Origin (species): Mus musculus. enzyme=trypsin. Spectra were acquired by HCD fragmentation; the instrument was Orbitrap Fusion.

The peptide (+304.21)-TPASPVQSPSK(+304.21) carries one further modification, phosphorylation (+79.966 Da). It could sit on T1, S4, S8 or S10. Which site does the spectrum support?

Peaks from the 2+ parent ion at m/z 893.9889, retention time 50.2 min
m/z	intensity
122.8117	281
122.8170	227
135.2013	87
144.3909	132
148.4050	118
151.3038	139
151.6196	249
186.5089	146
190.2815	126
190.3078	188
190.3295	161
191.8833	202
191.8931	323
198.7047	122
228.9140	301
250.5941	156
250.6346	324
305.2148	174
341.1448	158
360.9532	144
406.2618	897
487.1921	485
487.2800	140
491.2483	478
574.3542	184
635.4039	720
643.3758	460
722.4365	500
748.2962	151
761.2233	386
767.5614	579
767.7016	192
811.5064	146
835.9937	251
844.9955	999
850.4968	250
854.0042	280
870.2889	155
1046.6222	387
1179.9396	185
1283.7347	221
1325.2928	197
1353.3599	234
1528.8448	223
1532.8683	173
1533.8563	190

(+304.21)-TPAS(+79.97)PVQSPSK(+304.21), modified at S4. S4, not T1, is consistent with b1 at 406.2618 and b3 at 574.3542. Placement on S4 fits y4 at 722.4365, y5 at 850.4968 and y7 at 1046.6222; placement on S8 does not. Modification at S4 explains y3 at 635.4039, y4 at 722.4365 and y7 at 1046.6222; modification at S10 does not.

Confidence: firm
Explained peaks:
635.40 y3 +PSK(+304.21)
722.44 y4 +S
850.50 y5 +Q
1046.62 y7 +PV
406.26 b1 +(+304.21)-T
574.35 b3 +PA
1283.73 y10-H3PO4
643.38 b4-H3PO4
845.00 prec-H3PO4²⁺
305.21 whole tag